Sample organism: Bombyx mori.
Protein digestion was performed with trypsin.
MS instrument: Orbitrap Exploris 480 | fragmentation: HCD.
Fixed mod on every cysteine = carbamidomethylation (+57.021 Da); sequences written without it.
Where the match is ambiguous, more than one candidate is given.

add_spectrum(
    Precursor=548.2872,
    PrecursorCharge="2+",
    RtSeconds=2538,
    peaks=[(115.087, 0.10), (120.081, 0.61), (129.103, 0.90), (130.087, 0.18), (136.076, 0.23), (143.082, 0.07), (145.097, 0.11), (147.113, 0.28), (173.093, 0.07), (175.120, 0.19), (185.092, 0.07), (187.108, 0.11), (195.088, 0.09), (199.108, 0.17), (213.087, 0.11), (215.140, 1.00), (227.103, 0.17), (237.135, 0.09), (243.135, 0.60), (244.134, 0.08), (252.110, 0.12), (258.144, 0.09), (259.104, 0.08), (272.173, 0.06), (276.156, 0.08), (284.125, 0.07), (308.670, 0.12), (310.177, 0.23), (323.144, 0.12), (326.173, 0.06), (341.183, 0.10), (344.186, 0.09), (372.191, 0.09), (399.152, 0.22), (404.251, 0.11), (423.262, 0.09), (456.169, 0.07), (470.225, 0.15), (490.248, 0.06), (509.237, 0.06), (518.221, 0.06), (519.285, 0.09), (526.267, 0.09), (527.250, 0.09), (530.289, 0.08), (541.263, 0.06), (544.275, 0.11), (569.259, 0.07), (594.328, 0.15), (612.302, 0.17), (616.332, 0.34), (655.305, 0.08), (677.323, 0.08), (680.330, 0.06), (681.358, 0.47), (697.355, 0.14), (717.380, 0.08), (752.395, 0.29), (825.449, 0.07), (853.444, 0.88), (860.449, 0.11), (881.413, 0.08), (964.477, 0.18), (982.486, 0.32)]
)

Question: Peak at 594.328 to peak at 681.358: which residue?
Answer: Gap: 87.030 | Match: serine (S) | Residue mass: 87.032

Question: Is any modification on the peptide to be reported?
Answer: None to report.

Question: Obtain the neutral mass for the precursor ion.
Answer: 1094.560 Da, which is the difference m/z − 1.00728 multiplied by 2.

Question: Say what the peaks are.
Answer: {"y1": 147.113, "y2": 310.177, "y3": 423.262, "y5": 594.328, "y6": 681.358, "y6++": 341.183, "y7": 752.395, "y8": 853.444, "y9": 982.486, "b2": 243.135, "b3": 344.186, "y1-H2O": 129.103, "y1-NH3": 130.087, "y9-H2O": 964.477, "b3-H2O": 326.173, "b6-H2O": 541.263, "b7-H2O": 655.305, "a2": 215.140, "internal TA-CO": 145.097, "internal TA": 173.093, "internal SGN": 259.104, "internal SGNL": 372.191, "imm(Y)": 136.076}

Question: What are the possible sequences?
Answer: {"IETASGNLYK": "99%"}
Probably mixed in: KPEDNLKPEGDFTTPDKEK (4+), giving y2 276.156, y3 404.251, b4 470.225, y5 616.332, b6 697.355, y6 717.380, b7 825.449